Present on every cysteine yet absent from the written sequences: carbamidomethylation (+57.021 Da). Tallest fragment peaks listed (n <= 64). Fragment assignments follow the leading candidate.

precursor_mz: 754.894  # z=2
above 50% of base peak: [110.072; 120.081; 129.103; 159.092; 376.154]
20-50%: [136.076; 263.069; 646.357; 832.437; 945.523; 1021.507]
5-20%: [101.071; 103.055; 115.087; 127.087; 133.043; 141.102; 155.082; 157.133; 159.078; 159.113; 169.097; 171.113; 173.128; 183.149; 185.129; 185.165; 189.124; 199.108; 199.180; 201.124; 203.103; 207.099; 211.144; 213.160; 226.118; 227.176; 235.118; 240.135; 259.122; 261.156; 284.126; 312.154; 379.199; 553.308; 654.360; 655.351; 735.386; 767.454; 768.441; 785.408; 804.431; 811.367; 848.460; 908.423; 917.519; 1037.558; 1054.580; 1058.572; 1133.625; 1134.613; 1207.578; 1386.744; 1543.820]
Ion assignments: 189.124 [y2 +LG] | 1133.625 [y11] | 263.069 [b2 +M(ox)D] | 376.154 [b3 +I] | 811.367 [b8] | 908.423 [b9 +P] | 1021.507 [b10 +L] | 1207.578 [b11 +W] | 171.113 [y2-H2O] | 312.154 [b3-CH4SO] | 379.199 [int(PPPS)] | 159.092 [immonium W]
Interpretation: M(ox)DIPPPSGPLWILG
Estimated confidence: 99%
Modified residues: oxidation on M1 | Bonds covered: 7 of 13 | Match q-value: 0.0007 | Order not shown by the fragments: M1-D2, P4-G8, L13-G14

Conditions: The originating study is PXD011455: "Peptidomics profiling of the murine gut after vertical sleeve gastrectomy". Sampled organism(s): Mus musculus. Sample details: extract: 80% acetonitrile supernatant, HLB solid phase extraction, reduced and alkylated peptides. No protease digestion was performed before the peptides were measured. Acquired on Q Exactive.